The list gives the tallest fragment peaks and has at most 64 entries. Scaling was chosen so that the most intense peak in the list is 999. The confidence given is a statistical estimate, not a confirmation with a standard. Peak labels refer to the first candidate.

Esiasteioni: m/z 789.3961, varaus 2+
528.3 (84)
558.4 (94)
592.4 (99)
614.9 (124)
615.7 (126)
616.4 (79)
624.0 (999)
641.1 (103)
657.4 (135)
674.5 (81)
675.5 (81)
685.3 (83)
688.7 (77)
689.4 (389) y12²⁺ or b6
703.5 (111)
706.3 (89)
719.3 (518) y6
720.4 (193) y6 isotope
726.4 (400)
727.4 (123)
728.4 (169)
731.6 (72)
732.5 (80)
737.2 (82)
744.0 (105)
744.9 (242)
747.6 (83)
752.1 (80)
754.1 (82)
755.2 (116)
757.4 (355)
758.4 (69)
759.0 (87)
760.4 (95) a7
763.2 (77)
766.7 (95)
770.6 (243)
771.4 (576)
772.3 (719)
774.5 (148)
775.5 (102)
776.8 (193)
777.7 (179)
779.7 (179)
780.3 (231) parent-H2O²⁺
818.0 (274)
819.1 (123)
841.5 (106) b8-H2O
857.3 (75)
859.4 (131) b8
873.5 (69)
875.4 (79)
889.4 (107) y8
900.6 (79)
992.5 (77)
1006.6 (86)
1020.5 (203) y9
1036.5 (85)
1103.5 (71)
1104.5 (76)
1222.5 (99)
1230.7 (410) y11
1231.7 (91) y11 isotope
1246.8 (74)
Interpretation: ISM[Oxidation]PIMVAPTAM[Oxidation]QR - 45%; ISM[Oxidation]PIM[Oxidation]VAPTAMQR - 40%; something unlisted - 15%
Same sequence; the site is what is uncertain.
Observed mass: 1576.778 Da

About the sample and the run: Source organism: Ceratopteris richardii. Protease used: trypsin. Note that the instrument was Orbitrap Fusion. Low-resolution MS/MS; allow 0.5 m/z on fragment masses.